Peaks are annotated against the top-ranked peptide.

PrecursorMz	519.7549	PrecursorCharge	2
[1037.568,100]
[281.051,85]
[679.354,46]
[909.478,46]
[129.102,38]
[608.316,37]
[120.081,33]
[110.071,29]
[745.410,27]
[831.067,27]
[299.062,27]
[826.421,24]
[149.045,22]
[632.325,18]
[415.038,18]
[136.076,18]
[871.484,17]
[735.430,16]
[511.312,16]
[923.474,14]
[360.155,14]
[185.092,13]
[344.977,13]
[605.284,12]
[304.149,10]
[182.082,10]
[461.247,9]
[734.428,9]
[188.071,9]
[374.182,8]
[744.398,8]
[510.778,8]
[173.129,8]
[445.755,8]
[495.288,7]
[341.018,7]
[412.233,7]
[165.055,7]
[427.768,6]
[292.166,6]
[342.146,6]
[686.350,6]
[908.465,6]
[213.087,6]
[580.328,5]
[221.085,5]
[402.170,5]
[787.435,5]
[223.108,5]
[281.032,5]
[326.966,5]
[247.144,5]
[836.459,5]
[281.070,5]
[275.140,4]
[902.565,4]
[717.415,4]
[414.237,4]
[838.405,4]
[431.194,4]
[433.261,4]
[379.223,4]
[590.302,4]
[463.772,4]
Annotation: 461.247 [y4], 608.316 [y5], 679.354 [y6], 826.421 [y7], 923.474 [y8], 213.087 [b2], 360.155 [b3], 431.194 [b4], 590.302 [y5-H2O], 342.146 [b3-H2O], 185.092 [a2], 120.081 [immonium F]
Candidates, best first:
#1 DPFAFSRQA 0.99
PTMs: none; Elemental formula: C47H67N13O14; Matched intensity: 22%; Cleavages seen: 5 of 8; Protein match: Protein transport protein Sec16A (SEC16A, O15027); Position in protein: 53-61; Species: Homo sapiens; Precursor neutral mass: 1037.495 Da; Order taken from the database: S6-A9

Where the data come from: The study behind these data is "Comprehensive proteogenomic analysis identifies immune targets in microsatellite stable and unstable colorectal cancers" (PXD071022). Taxonomy: Homo sapiens. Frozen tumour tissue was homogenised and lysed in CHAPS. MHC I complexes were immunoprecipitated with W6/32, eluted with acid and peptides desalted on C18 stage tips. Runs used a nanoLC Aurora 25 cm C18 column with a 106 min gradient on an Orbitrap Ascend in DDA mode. The sample: material: primary tumor tissue (colon); clinical group: colorectal adenocarcinoma; extract: HLA class I peptides (W6/32 immunoprecipitation). No digest: the peptides were measured without adding a protease. For these measurements the instrument was Orbitrap Ascend.